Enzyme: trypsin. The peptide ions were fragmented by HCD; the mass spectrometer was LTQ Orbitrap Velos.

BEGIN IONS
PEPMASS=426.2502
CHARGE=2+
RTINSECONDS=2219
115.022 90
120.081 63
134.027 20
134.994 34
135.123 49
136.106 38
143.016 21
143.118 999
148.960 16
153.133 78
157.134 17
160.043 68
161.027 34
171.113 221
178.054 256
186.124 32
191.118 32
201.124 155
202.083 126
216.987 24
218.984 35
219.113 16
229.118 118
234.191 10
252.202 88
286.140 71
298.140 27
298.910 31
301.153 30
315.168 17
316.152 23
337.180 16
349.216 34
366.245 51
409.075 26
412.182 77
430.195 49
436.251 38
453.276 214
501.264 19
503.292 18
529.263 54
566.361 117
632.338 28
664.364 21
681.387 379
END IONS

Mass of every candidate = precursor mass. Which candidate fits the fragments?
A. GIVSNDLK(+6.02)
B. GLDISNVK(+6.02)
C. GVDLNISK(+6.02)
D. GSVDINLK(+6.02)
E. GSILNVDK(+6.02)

B
Totals of matched b and y ions: 3 for A, 8 for B, 1 for C, 1 for D and 1 for E.

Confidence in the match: high, 99%
Peak assignments:
143.12	a2
681.39	y6
171.11	b2
453.28	y4
201.12	IS internal
202.08	SN internal
229.12	LD internal
566.36	y5
252.20	y2
153.13	y1
286.14	b3
366.25	y3
135.12	y1-H2O
430.20	DISN internal
136.11	y1-NH3
436.25	y4-NH3
349.22	y3-NH3
301.15	SNV internal
298.14	DIS-H2O internal
316.15	DIS internal
664.36	y6-NH3
315.17	ISN internal
234.19	y2-H2O